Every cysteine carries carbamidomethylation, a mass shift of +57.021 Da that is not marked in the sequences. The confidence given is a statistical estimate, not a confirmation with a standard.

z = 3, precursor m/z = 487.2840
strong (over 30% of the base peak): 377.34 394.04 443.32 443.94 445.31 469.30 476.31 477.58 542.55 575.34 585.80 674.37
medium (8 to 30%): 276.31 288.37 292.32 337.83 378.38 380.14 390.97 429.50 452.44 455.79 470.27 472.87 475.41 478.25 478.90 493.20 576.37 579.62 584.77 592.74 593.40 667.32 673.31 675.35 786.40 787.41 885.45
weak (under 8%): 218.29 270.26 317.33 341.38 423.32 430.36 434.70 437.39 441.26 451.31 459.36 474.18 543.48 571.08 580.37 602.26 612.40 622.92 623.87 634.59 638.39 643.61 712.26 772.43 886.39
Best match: YRPGQAIVVVTTR, secure
PTMs: none
Molecular formula: C65H110N20O18
Calculated monoisotopic mass: 1458.8307 Da
Backbone bonds with an ion: 10 of 12
From protein: Pyruvate kinase (CHLRE_03g144847v5, A0A2K3DV78)
Measured neutral mass: 1458.830 Da
Explained peaks: 377.34 is y_3 | 476.31 is y_4 | 575.34 is y_5 | 288.37 is y_5^2 | 674.37 is y_6 | 337.83 is y_6^2 | 571.08 is y_11^2 | 474.18 is b_4 | 602.26 is b_5 | 673.31 is b_6 | 786.40 is b_7 | 885.45 is b_8 | 443.32 is b_8^2 | 542.55 is b_10^2 | 592.74 is b_11^2 | 643.61 is b_12^2 | 394.04 is b_7^2 or y_7^2 | 378.38 is y_3+i | 576.37 is y_5+i | 675.35 is y_6+i | 886.39 is b_8+i

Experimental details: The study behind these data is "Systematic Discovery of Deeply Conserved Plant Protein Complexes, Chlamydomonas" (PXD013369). Sample species: Chlamydomonas reinhardtii. Conditions of this sample: run type: fraction series; material: whole cells; fraction: 50. Proteins were digested with trypsin. The data were collected using CID fragmentation. MS2 resolution: low (0.5 m/z tolerance).